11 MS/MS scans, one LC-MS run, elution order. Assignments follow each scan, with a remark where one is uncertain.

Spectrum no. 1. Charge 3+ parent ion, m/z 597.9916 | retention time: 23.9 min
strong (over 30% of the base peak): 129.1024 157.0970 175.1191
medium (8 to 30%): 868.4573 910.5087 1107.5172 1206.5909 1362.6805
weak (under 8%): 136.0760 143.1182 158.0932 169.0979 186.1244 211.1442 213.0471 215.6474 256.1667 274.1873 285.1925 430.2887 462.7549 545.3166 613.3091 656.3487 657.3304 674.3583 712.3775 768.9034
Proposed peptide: GVVGGNLRDHIEDVRR
Assignment confidence: 90%
Observed mass: 1790.953 Da
Peak identities:
| m/z | ion |
|---|---|
| 175.12 | y1 +R |
| 430.29 | y3 +VR |
| 215.65 | y3(2+) |
| 545.32 | y4 +D |
| 674.36 | y5 +E |
| 462.75 | y7(2+) +HI |
| 768.90 | y13(2+) |
| 157.10 | b2 +GV |
| 256.17 | b3 +V |
| 868.46 | b9 |
| 1362.68 | b13 |
| 158.09 | y1-NH3 |
| 656.35 | y5-H2O |
| 657.33 | y5-NH3 |
| 129.10 | a2 |

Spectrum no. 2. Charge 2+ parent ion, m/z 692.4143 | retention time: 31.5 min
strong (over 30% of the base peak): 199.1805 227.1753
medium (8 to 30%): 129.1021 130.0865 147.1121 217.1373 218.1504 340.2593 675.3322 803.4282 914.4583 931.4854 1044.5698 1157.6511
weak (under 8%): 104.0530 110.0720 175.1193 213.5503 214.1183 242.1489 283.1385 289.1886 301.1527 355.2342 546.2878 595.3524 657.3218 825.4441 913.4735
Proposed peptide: LLLLQKEQEAAK
Assignment confidence: 99%
Source protein: Peptide chain release factor 2 (prfB, A0ACD4BA32)
Protein positions: 294-305
Observed mass: 1382.814 Da
Peak identities:
| m/z | ion |
|---|---|
| 147.11 | y1 +K |
| 218.15 | y2 +A |
| 289.19 | y3 +A |
| 546.29 | y5 +QE |
| 675.33 | y6 +E |
| 803.43 | y7 +K |
| 931.49 | y8 +Q |
| 1044.57 | y9 +L |
| 1157.65 | y10 +L |
| 227.18 | b2 +LL |
| 340.26 | b3 +L |
| 129.10 | y1-H2O |
| 130.09 | y1-NH3 |
| 657.32 | y6-H2O |
| 913.47 | y8-H2O |
| 914.46 | y8-NH3 |
| 199.18 | a2 |
| 242.15 | internal LQ |
| 355.23 | internal LLQ |

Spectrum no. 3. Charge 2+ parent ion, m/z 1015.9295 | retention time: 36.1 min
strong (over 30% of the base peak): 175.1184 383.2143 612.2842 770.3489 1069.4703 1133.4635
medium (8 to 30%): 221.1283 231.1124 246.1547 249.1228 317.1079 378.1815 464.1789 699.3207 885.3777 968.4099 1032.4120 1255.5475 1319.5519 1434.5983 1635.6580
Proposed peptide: FTFSNDSVTM(ox)DASGGDHAR
Assignment confidence: 99%
Observed mass: 2029.844 Da
Peak identities:
| m/z | ion |
|---|---|
| 175.12 | y1 +R |
| 246.15 | y2 +A |
| 383.21 | y3 +H |
| 612.28 | y6 +GGD |
| 699.32 | y7 +S |
| 770.35 | y8 +A |
| 885.38 | y9 +D |
| 1032.41 | y10 +M(ox) |
| 1133.46 | y11 +T |
| 1319.55 | y13 +SV |
| 1434.60 | y14 +D |
| 1635.66 | y16 +SN |
| 249.12 | b2 +FT |
| 968.41 | y10-CH4SO |
| 231.11 | b2-H2O |
| 378.18 | b3-H2O |
| 221.13 | a2 |
| 317.11 | internal SND |
| 464.18 | internal FSND |

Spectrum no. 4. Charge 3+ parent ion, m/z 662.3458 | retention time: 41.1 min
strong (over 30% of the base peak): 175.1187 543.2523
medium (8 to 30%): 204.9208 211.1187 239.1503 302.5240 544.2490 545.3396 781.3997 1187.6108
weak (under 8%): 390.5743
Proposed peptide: ARAEDVRPPEGFDVVTAR
Assignment confidence: 60%
Observed mass: 1984.016 Da
Peak identities:
| m/z | ion |
|---|---|
| 175.12 | y1 +R |
| 545.34 | y5 |
| 1187.61 | y11 |
| 543.25 | b5 |
| 211.12 | b2-NH3 |
| 781.40 | b7-NH3 |

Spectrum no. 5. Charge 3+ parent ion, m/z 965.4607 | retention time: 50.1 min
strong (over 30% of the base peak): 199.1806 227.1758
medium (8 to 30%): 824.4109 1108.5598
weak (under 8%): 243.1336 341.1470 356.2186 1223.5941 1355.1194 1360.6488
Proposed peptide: LIETGADSEVATVM(ox)THDGGAVSTSLSSSR
Assignment confidence: 60%
Observed mass: 2893.360 Da
Peak identities:
| m/z | ion |
|---|---|
| 824.41 | y8 |
| 1108.56 | y12 |
| 1223.59 | y13 +D |
| 1360.65 | y14 +H |
| 227.18 | b2 +LI |
| 356.22 | b3 +E |
| 199.18 | a2 |
| 243.13 | internal IE |

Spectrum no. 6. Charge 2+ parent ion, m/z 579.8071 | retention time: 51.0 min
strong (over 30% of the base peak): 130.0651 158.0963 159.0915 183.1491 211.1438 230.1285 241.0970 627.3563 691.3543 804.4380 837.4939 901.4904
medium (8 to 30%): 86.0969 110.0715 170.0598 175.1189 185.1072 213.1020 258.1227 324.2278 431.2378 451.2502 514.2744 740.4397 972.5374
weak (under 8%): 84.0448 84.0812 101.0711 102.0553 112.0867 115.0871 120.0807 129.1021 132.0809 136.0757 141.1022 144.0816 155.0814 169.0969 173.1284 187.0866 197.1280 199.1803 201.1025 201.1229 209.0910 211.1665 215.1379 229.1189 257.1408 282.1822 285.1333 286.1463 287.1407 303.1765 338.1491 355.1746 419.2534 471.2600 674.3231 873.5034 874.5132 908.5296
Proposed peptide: WAPLLM(ox)QQR
Assignment confidence: 99%
Source protein: Probable malate:quinone oxidoreductase (mqo, A0A4Y4B1B1)
Protein positions: 154-162
Observed mass: 1157.600 Da
Peak identities:
| m/z | ion |
|---|---|
| 175.12 | y1 +R |
| 303.18 | y2 +Q |
| 431.24 | y3 +Q |
| 691.35 | y5 +LM(ox) |
| 804.44 | y6 +L |
| 901.49 | y7 +P |
| 451.25 | y7(2+) |
| 972.54 | y8 +A |
| 258.12 | b2 +WA |
| 355.17 | b3 +P |
| 286.15 | y2-NH3 |
| 514.27 | y4-CH4SO |
| 627.36 | y5-CH4SO |
| 674.32 | y5-NH3 |
| 740.44 | y6-CH4SO |
| 837.49 | y7-CH4SO |
| 419.25 | y7-CH4SO(2+) |
| 908.53 | y8-CH4SO |
| 230.13 | a2 |
| 282.18 | internal APL |
| 324.23 | internal PLL |
| 471.26 | internal PLLM(ox) |
| 84.04 | immonium Q-NH3 |
| 86.10 | immonium L/I |
| 101.07 | immonium Q |
| 112.09 | immonium R-NH3 |
| 159.09 | immonium W |

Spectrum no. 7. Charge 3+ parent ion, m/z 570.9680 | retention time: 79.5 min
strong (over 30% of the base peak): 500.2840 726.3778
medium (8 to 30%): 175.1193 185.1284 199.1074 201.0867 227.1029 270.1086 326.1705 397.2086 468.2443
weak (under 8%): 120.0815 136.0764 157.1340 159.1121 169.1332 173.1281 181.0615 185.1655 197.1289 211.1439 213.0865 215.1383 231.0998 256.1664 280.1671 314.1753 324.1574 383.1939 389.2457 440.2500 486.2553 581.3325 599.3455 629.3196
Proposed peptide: ETLAALAESVPEPVER
Assignment confidence: 90%
Observed mass: 1709.882 Da
Peak identities:
| m/z | ion |
|---|---|
| 175.12 | y1 +R |
| 500.28 | y4 +PVE |
| 629.32 | y5 +E |
| 726.38 | y6 +P |
| 231.10 | b2 +ET |
| 486.26 | b5 +LAA |
| 599.35 | b6 +L |
| 213.09 | b2-H2O |
| 326.17 | b3-H2O |
| 397.21 | b4-H2O |
| 468.24 | b5-H2O |
| 581.33 | b6-H2O |
| 157.13 | internal LA-CO |
| 169.13 | internal VP-CO |
| 185.13 | internal LA |
| 197.13 | internal VP |
| 199.11 | internal PE-CO |
| 201.09 | internal AE |
| 215.14 | internal TL |
| 227.10 | internal PE |
| 256.17 | internal LAA |
| 324.16 | internal PEP |

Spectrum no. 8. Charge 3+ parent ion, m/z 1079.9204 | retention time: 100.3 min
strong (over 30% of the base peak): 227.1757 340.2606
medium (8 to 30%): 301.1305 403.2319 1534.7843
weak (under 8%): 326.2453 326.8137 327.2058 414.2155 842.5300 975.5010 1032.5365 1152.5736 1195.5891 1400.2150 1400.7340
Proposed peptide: ILLVNGPNLNLLGSREPEIYGTATLADVER
Assignment confidence: 80%
Alternatives: ILLVNGPNLNLLGTREPEVYGTATLADVER 5%
Observed mass: 3236.739 Da
Peak identities for the leading candidate:
| m/z | ion |
|---|---|
| 403.23 | y3 +VER |
| 975.50 | y9 |
| 1032.54 | y10 +G |
| 1195.59 | y11 +Y |
| 1534.78 | y14 +PEI |
| 1152.57 | y21(2+) |
| 1400.22 | y26(2+) |
| 227.18 | b2 +IL |
| 340.26 | b3 +L |
| 326.25 | internal LLV |
| 327.21 | internal LVN |

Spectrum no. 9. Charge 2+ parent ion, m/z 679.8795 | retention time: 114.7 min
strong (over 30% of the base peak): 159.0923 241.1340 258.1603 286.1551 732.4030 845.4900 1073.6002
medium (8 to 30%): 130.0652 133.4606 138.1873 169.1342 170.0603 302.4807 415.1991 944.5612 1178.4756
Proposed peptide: WVEVLAEFLPR
Assignment confidence: 90%
Observed mass: 1357.744 Da
Peak identities:
| m/z | ion |
|---|---|
| 732.40 | y6 |
| 845.49 | y7 +L |
| 944.56 | y8 +V |
| 1073.60 | y9 +E |
| 286.16 | b2 +WV |
| 415.20 | b3 +E |
| 258.16 | a2 |
| 159.09 | immonium W |

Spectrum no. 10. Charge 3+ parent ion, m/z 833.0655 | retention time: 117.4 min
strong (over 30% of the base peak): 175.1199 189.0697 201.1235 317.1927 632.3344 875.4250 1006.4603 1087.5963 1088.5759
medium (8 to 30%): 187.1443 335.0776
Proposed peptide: GMVAFEGIDKLMAQMGADVTDAAR
Assignment confidence: 90%
Observed mass: 2496.175 Da
Peak identities:
| m/z | ion |
|---|---|
| 175.12 | y1 +R |
| 317.19 | y3 +AA |
| 632.33 | y6 +VTD |
| 875.43 | y9 +GAD |
| 1006.46 | y10 +M |
| 189.07 | b2 +GM |
| 201.12 | internal VT |

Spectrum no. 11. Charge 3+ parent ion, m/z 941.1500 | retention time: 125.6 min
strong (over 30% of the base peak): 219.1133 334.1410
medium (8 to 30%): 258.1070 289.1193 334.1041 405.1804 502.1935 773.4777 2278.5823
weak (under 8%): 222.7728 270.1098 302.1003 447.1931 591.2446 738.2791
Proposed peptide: GEFADAM(ox)LDEIATALAGAERPFLLAGR
Assignment confidence: 60%
Observed mass: 2820.428 Da
Peak identities:
| m/z | ion |
|---|---|
| 773.48 | y7 |
| 334.14 | b3 +GEF |
| 405.18 | b4 +A |
| 591.24 | b6 +DA |
| 738.28 | b7 +M(ox) |
| 502.19 | b5-H2O |
| 219.11 | internal FA |
| 447.19 | internal DAM(ox)L |

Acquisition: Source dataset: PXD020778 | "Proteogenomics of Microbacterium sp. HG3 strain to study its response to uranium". The sample was obtained from Microbacterium sp. The sample: strain: HG3. The peptides come from proteins digested with trypsin. The mass spectrometer used for acquisition was Q Exactive HF.